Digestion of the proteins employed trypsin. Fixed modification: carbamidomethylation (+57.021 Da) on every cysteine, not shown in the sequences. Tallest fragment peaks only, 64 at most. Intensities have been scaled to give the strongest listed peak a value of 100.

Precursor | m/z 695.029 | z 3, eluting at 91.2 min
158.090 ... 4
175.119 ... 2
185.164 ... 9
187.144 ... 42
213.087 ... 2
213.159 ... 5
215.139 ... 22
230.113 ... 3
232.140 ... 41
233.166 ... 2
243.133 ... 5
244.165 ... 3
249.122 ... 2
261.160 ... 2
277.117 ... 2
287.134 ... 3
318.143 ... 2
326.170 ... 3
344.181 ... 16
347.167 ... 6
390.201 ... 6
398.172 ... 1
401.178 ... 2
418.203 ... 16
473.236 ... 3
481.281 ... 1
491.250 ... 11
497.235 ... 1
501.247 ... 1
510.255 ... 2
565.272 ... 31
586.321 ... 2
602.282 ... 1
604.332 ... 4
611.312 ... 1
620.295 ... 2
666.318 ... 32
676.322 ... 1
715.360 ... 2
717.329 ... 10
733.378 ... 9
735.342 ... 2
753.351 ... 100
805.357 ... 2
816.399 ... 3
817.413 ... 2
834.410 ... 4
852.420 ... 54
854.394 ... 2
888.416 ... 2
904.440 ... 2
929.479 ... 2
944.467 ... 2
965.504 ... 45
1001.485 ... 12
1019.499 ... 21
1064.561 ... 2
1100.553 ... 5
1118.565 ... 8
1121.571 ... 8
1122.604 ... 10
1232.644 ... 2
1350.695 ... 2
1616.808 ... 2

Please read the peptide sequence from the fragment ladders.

The precursor at m/z 695.029, charge 3+, has a neutral mass of 2082.065 Da.

For the y series, read from the C-terminus and start from water plus a proton (19.018):
y1 175.119: +156.101 = R
y2 232.140: +57.021 = G
y3 347.167: +115.027 = D
y4 418.203: +71.036 = A
y5 565.272: +147.069 = F
y6 666.318: +101.046 = T
y7 753.351: +87.033 = S
y8 852.420: +99.069 = V
y9 965.504: +113.084 = L/I
y10 1064.561: +99.057 = V
y? 1350.695: +286.134 = unidentified residues
Mass difference, last y ion to MH+: 732.38 = unidentified residues

b series | from N-terminus | start H+ (1.007):
b2 215.139: +214.132 = tentatively L/I + T, order unknown
b3 344.181: +129.042 = E
b4 491.250: +147.069 = F
b5 604.332: +113.082 = L/I
b6 733.378: +129.046 = E
b? 1019.499: +286.121 = unidentified residues
b? 1118.565: +99.066 = V

Together the steps give [gap 214.132]EFLE[gap 286.121]VLVSTFADGR, with each open stretch written as its mass. L is written for L/I.

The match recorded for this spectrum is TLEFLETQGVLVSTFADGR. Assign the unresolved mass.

The gap of 214.132 is TL, calculated 214.132.
The gap of 286.121 is TQG, calculated 286.128.
Its calculated mass is 2082.063 Da, and the precursor gives 2082.065.

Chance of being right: 0.99
Fragment matches:
  175.119 y1
  232.140 y2
  347.167 y3
  418.203 y4
  565.272 y5
  666.318 y6
  753.351 y7
  852.420 y8
  965.504 y9
  1064.561 y10
  1350.695 y13
  215.139 b2
  344.181 b3
  491.250 b4
  604.332 b5
  733.378 b6
  1019.499 b9
  1118.565 b10
  158.090 y1-NH3
  401.178 y4-NH3
  735.342 y7-H2O
  326.170 b3-H2O
  473.236 b4-H2O
  586.321 b5-H2O
  715.360 b6-H2O
  944.467 b8-H2O
  1001.485 b9-H2O
  1100.553 b10-H2O
  187.144 a2
  185.164 VL-CO internal
  213.159 VL internal
  230.113 TQ internal
  233.166 FL-CO internal
  243.133 LE internal
  249.122 TF internal
  261.160 FL internal
  277.117 EF internal
  287.134 TQG internal
  390.201 LEF internal